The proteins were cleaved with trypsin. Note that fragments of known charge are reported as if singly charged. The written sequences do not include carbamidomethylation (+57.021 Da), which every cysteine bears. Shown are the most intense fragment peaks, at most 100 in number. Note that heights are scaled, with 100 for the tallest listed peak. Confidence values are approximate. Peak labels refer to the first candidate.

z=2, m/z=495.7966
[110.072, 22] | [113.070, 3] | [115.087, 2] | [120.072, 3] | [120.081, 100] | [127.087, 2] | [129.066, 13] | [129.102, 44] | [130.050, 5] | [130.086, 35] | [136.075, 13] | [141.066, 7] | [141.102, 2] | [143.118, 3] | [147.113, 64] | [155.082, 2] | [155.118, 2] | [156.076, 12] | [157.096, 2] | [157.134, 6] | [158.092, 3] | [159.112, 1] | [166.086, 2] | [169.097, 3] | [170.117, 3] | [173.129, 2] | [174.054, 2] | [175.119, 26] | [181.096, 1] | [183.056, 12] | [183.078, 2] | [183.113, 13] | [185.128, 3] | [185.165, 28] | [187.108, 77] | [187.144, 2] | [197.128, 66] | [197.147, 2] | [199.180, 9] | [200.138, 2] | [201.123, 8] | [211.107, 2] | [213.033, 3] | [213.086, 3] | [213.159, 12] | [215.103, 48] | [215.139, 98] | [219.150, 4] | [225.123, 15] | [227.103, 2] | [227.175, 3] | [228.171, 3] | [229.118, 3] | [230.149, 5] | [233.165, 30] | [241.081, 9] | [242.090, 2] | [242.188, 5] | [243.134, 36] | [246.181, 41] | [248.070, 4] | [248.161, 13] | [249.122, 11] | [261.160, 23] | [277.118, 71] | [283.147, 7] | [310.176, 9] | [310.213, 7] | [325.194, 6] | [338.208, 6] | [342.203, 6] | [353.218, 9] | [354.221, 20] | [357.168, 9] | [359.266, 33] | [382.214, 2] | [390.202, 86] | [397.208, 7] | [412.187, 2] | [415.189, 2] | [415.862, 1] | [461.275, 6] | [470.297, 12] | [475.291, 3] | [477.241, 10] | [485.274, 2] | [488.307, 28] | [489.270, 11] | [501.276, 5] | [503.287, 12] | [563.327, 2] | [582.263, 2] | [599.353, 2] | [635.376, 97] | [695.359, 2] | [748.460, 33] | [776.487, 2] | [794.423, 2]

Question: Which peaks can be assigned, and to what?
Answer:
* 147.11 = y1 +K
* 246.18 = y2 +V
* 359.27 = y3 +L
* 488.31 = y4 +E
* 635.38 = y5 +F
* 748.46 = y6 +I
* 243.13 = b2 +EL
* 503.29 = b4 +IF
* 129.10 = y1-H2O
* 130.09 = y1-NH3
* 228.17 = y2-H2O
* 470.30 = y4-H2O
* 225.12 = b2-H2O
* 338.21 = b3-H2O
* 485.27 = b4-H2O
* 215.14 = a2
* 475.29 = a4
* 185.17 = internal LV-CO
* 199.18 = internal LI-CO
* 213.16 = internal LV
* 227.18 = internal LI
* 233.17 = internal IF-CO
* 249.12 = internal FE-CO
* 261.16 = internal IF
* 277.12 = internal FE
* 342.20 = internal ELV
* 390.20 = internal IFE
* 489.27 = internal FELV
* 120.08 = imm F

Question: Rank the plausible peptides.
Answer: ELIFELVK (prob. 0.99)

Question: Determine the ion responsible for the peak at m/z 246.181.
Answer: m/z 246.181 represents y2, namely the last 2 residues (VK), charge 1+.